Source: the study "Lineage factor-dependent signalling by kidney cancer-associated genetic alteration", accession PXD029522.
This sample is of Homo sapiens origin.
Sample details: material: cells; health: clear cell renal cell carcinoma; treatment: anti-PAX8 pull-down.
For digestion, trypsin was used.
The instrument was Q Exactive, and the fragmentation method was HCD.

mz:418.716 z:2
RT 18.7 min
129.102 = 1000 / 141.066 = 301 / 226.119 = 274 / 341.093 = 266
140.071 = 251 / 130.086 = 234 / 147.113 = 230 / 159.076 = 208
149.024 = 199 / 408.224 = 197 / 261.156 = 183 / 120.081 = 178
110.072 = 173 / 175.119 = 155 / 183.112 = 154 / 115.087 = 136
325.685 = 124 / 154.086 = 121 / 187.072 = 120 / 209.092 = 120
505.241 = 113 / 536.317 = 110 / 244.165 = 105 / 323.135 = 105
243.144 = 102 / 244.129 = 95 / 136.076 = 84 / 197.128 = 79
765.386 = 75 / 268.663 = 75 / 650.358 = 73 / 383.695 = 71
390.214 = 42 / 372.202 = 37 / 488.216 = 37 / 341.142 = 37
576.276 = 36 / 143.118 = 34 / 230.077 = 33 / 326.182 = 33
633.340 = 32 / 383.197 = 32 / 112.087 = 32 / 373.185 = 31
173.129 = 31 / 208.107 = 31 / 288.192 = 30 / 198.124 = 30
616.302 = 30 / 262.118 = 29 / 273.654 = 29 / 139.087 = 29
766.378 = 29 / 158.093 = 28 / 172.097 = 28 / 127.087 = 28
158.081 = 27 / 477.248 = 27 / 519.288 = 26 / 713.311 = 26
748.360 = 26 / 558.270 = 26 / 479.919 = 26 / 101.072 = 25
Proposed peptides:
  ADNKFNK | 0.99
Modified residues: none
Share of listed intensity explained: 50%
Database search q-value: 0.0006
Source protein: Immunoglobulin G-binding protein A (spa, P38507)
Residues the ladder does not order: none
Explained peaks: 120.081: immonium F | 129.102: y1-H2O | 130.086: y1-NH3 | 147.113: y1 | 159.076: a2 | 187.072: b2 | 243.144: y2-H2O | 244.129: y2-NH3 | 261.156: y2 | 268.663: y4++ | 325.685: y5++ | 383.197: y6++ | 390.214: y3-H2O | 408.224: y3 | 505.241: int DNKF | 519.288: y4-NH3 | 536.317: y4 | 558.270: b5-H2O | 576.276: b5 | 633.340: y5-NH3 | 650.358: y5 | 748.360: y6-NH3 | 765.386: y6